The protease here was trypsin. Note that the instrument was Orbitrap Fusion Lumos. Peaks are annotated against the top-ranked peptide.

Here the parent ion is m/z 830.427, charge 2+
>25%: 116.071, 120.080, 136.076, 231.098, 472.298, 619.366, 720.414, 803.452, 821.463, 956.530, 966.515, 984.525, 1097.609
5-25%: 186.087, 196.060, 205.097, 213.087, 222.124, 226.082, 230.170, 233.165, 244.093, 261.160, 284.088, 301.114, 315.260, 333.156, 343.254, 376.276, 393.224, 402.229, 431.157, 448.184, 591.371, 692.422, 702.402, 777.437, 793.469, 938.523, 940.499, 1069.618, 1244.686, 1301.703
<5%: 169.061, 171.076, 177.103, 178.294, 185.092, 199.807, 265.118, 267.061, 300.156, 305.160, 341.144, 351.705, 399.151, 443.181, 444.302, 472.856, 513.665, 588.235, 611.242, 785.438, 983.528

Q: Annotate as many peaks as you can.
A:
116.071: y1
231.098: y2
343.254: b1
472.298: b2
619.366: b3
720.414: b4
821.463: b5
984.525: b6
1097.609: b7
1244.686: b8
1301.703: b9
213.087: y2-H2O
341.144: y3-H2O
399.151: y4-NH3
702.402: b4-H2O
803.452: b5-H2O
966.515: b6-H2O
315.260: a1
444.302: a2
591.371: a3
692.422: a4
793.469: a5
956.530: a6
1069.618: a7
177.103: internal-FG-CO
186.087: internal-GQ
205.097: internal-FG
233.165: internal-LF-CO
244.093: internal-QD
261.160: internal-LF
265.118: internal-TY
301.114: internal-GQD
333.156: internal-FGQ
448.184: internal-FGQD
120.080: F immonium
136.076: Y immonium
230.170: cleaved tag

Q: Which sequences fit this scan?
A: (+229.16)-LEFTTYLFGQDP (prob. 99%)

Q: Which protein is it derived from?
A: Sigma non-opioid intracellular receptor 1 (SIGMAR1, A0A8C0S1Y8), residues 212 to 223.

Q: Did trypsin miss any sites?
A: No missed cleavages.